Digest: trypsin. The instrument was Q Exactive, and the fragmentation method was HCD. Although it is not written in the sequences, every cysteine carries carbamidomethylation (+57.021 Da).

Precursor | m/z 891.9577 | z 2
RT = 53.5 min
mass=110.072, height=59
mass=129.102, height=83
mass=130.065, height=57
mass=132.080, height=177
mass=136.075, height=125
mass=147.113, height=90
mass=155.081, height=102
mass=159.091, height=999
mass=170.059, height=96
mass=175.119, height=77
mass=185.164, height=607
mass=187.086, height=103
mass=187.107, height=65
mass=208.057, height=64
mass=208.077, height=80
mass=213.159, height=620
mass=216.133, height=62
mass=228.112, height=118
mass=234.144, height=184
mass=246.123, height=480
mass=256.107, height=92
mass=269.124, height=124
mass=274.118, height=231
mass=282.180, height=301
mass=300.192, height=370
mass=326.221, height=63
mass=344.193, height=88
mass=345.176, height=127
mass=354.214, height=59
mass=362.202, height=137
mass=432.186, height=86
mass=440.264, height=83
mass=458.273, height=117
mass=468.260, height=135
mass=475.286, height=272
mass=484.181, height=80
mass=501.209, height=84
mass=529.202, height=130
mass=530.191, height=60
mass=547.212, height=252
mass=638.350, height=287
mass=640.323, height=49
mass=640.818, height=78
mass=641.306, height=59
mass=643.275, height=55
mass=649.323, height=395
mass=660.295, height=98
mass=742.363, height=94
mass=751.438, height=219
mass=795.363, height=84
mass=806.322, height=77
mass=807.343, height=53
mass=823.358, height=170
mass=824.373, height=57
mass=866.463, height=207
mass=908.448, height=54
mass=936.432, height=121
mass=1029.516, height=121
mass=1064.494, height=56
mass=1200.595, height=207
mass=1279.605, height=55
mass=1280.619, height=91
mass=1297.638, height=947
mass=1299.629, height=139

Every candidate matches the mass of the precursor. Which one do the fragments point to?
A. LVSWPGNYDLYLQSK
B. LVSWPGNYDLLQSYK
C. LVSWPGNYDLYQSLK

LVSWPGNYDLYLQSK (A).

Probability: 99%
Identified fragments: 159.09 -> imm W; 1297.64 -> y11; 213.16 -> b2; 185.16 -> a2; 246.12 -> SW-CO internal; 649.32 -> y11++; 300.19 -> b3; 282.18 -> b3-H2O; 638.35 -> y5; 475.29 -> y4; 547.21 -> PGNYD internal; 274.12 -> SW internal; 751.44 -> y6; 1200.60 -> y10; 866.46 -> y7; 234.14 -> y2; 362.20 -> y3; 468.26 -> b4-H2O; 345.18 -> y3-NH3; 136.08 -> imm Y; 269.12 -> PGN internal; 1029.52 -> y8; 155.08 -> PG internal; 660.30 -> PGNYDL internal; 742.36 -> y12++; 256.11 -> SW-H2O internal; 1280.62 -> y11-NH3; 147.11 -> y1; 344.19 -> y3-H2O; 432.19 -> PGNY internal; 129.10 -> y1-H2O; 187.11 -> VS internal; 216.13 -> y2-H2O; 640.32 -> y11-H2O++